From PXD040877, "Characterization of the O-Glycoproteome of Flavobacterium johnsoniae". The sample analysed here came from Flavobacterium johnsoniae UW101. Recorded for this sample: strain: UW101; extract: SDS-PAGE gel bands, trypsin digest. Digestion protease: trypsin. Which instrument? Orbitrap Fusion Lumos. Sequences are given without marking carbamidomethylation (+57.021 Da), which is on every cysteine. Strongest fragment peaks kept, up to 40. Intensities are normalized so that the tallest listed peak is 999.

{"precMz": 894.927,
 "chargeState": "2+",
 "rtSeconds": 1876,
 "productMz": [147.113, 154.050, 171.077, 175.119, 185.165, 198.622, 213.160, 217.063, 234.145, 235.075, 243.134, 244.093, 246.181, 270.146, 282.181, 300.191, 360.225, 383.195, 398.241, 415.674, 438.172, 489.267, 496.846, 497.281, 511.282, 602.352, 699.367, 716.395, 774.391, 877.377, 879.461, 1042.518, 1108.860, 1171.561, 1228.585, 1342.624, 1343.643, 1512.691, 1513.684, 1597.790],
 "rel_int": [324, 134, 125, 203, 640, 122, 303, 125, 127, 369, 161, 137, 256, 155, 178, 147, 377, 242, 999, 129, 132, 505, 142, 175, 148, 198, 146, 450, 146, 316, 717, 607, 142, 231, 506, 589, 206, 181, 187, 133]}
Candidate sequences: {"LVSM[Oxidation]NGEYYNIENVK": "99%"}
Source protein: Peptidase family M4, thermolysin (Fjoh_0886, A5FLJ5)
Position in protein: 112-126
Organism: Flavobacterium johnsoniae
Observed mass: 1787.839 Da
Order taken from the database: L1-V2
Explained peaks:
- y1, 147.113
- a2, 185.165
- b2, 213.160
- int SM[Oxidation]-H2O, 217.063
- int SM[Oxidation], 235.075
- int IE, 243.134
- int EN, 244.093
- y2, 246.181
- b3-H2O, 282.181
- b3, 300.191
- y3, 360.225
- y4, 489.267
- y5, 602.352
- y6-NH3, 699.367
- y6, 716.395
- y7, 879.461
- y8, 1042.518
- y9, 1171.561
- y10, 1228.585
- y11, 1342.624
- y13-CH4SO, 1512.691
- y13-CH4SO 13C, 1513.684